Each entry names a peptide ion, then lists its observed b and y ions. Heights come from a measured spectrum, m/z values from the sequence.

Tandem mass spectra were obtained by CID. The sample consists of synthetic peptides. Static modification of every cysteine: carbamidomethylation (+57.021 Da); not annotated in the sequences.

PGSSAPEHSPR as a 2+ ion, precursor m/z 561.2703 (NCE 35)
(175.119 2.0) <y1>
(242.114 7.0) <b3>
(272.172 6.0) <y2>
(329.146 3.0) <b4>
(359.204 13.0) <y3>
(361.683 5.0) <y6 2+>
(382.172 18.0) <b8 2+>
(397.201 2.0) <y7 2+>
(400.183 11.0) <b5>
(440.717 3.0) <y8 2+>
(484.233 21.0) <y9 2+>
(496.263 15.0) <y4>
(497.235 4.0) <b6>
(512.744 16.0) <y10 2+>
(625.305 3.0) <y5>
(626.278 4.0) <b7>
(722.358 100.0) <y6>
(763.337 10.0) <b8>
(793.395 13.0) <y7>
(850.369 6.0) <b9>
(880.427 8.0) <y8>
(967.459 5.0) <y9>
(1024.481 4.0) <y10>

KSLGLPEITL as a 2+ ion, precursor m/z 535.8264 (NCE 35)
(233.150 22.0) <y2>
(329.218 2.0) <b3>
(346.234 2.0) <y3>
(386.240 3.0) <b4>
(419.755 2.0) <b8 2+>
(470.279 53.0) <b9 2+>
(499.324 100.0) <b5>
(572.329 87.0) <y5>
(596.377 1.0) <b6>
(685.413 1.0) <y6>
(725.419 5.0) <b7>
(742.435 2.0) <y7>
(838.503 45.0) <b8>
(939.551 18.0) <b9>

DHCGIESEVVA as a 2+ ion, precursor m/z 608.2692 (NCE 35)
(189.123 3.0) <y2>
(464.677 2.0) <b8 2+>
(514.211 35.0) <b9 2+>
(550.756 5.0) <y10 2+>
(563.745 100.0) <b10 2+>
(583.229 2.0) <b5>
(712.272 3.0) <b6>
(928.346 5.0) <b8>
(1027.415 27.0) <b9>

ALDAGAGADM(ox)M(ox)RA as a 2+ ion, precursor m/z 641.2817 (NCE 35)
(185.128 1.0) <b2>
(246.156 2.0) <y2>
(300.155 14.0) <b3>
(371.193 10.0) <b4>
(392.160 2.0) <y7 2+>
(393.191 7.0) <y3>
(427.678 2.0) <y8 2+>
(428.214 9.0) <b5>
(456.189 8.0) <y9 2+>
(491.708 14.0) <y10 2+>
(499.251 36.0) <b6>
(540.227 16.0) <y4>
(549.221 26.0) <y11 2+>
(556.273 10.0) <b7>
(596.758 33.0) <b12 2+>
(605.763 12.0) <y12 2+>
(627.310 18.0) <b8>
(655.254 34.0) <y5>
(726.291 23.0) <y6>
(742.337 10.0) <b9>
(783.312 100.0) <y7>
(854.349 23.0) <y8>
(889.372 6.0) <b10>
(911.371 48.0) <y9>
(982.408 12.0) <y10>
(1036.407 3.0) <b11>
(1097.435 9.0) <y11>

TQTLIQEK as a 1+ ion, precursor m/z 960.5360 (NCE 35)
(276.155 2.0) <y2>
(331.161 5.0) <b3>
(404.214 49.0) <y3>
(444.245 16.0) <b4>
(517.298 63.0) <y4>
(557.329 30.0) <b5>
(630.382 32.0) <y5>
(685.388 14.0) <b6>
(731.430 100.0) <y6>
(814.430 37.0) <b7>
(859.488 3.0) <y7>

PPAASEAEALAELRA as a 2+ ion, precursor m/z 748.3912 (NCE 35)
(246.156 3.5) <y2>
(266.150 9.3) <b3>
(337.187 18.6) <b4>
(359.240 65.1) <y3>
(424.219 9.3) <b5>
(436.745 1.2) <y8 2+>
(472.264 2.3) <y9 2+>
(488.283 23.3) <y4>
(536.785 2.3) <y10 2+>
(553.262 24.4) <b6>
(559.320 64.0) <y5>
(580.301 2.3) <y11 2+>
(615.820 3.5) <y12 2+>
(624.299 32.6) <b7>
(651.338 5.8) <y13 2+>
(672.404 45.3) <y6>
(699.865 83.7) <y14 2+>
(703.867 86.0) <b14 2+>
(743.441 8.1) <y7>
(753.341 9.3) <b8>
(824.378 19.8) <b9>
(872.484 62.8) <y8>
(937.463 18.6) <b10>
(943.521 100.0) <y9>
(1008.500 10.5) <b11>
(1072.563 36.0) <y10>
(1137.542 32.6) <b12>
(1159.595 60.4) <y11>
(1230.632 47.7) <y12>
(1250.626 2.3) <b13>
(1301.670 34.9) <y13>
(1398.722 29.1) <y14>

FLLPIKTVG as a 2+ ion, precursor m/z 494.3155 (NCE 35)
(261.160 51.0) <b2>
(307.697 2.0) <y6 2+>
(364.239 20.0) <y7 2+>
(374.244 55.0) <b3>
(404.250 1.0) <y4>
(456.799 22.0) <b8 2+>
(471.297 2.0) <b4>
(584.381 2.0) <b5>
(614.387 100.0) <y6>
(712.476 1.0) <b6>
(727.471 40.0) <y7>
(813.523 4.0) <b7>